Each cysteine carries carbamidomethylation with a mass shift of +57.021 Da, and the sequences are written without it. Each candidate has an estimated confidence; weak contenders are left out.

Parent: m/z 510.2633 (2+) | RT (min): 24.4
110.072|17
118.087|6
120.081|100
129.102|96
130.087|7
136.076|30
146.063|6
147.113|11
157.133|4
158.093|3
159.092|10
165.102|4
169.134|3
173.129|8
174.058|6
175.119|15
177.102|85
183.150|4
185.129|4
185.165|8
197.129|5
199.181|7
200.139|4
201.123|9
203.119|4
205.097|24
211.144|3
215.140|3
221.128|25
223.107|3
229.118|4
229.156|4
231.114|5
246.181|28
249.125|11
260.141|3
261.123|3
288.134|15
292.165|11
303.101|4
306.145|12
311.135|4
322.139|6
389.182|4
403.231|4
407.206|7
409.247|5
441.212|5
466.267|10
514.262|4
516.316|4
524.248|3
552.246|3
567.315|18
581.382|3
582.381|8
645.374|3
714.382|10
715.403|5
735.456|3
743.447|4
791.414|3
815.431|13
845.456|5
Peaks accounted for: 118.09 y1; 246.18 y2; 409.25 y3; 466.27 y4; 567.32 y5; 714.38 y6; 815.43 y7; 205.10 b2; 306.15 b3; 229.16 y2-NH3; 288.13 b3-H2O; 177.10 a2; 221.13 int FT-CO; 231.11 int FT-H2O; 249.13 int FT; 292.17 int YK; 322.14 int TGY; 120.08 immonium F; 136.08 immonium Y
ID: GFTFTGYKV, probability 99%
Mods: none
Molecular formula: C50H70N10O13
Theoretical neutral mass: 1018.5124 Da
Explained intensity: 56%
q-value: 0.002
Neutral mass: 1018.512 Da
Order taken from the database: G1-F2

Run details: Digestion protease: trypsin. These spectra were measured on Q Exactive.